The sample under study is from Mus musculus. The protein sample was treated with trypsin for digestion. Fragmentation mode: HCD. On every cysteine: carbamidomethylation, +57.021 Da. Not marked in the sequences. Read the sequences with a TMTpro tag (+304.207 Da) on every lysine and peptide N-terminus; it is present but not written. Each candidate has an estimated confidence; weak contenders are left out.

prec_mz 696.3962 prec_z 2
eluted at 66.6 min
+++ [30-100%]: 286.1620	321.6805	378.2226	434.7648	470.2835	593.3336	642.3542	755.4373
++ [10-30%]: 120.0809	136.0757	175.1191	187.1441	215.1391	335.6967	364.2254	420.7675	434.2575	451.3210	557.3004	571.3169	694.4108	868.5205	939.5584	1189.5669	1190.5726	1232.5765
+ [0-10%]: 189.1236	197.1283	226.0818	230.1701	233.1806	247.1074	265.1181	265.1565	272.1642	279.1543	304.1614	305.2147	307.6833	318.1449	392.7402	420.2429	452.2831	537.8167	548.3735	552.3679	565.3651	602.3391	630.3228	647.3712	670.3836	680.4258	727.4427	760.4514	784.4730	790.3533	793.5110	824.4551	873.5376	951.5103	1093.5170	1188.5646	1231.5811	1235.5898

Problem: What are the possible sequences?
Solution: EHALLAYTLG
How sure: 0.99

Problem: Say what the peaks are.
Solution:
136.0757,immonium Y
189.1236,y2
272.1642,y3-H2O
305.2147,tag ion
434.2575,b1
434.7648,b5²⁺
470.2835,b6²⁺
571.3169,b2
593.3336,b8-H2O²⁺
602.3391,b8²⁺
642.3542,b3
727.4427,a4
755.4373,b4
868.5205,b5
939.5584,b6

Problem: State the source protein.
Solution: Elongation factor 1-alpha 1 (Eef1a1, P10126), residues 135 to 144 (other genes whose proteins hold it: 1).

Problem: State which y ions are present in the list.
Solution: y2.

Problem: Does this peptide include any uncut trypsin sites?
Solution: Missed cleavages: none.

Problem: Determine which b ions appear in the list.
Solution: b1, b2, b3, b4, b5, b6 and b8.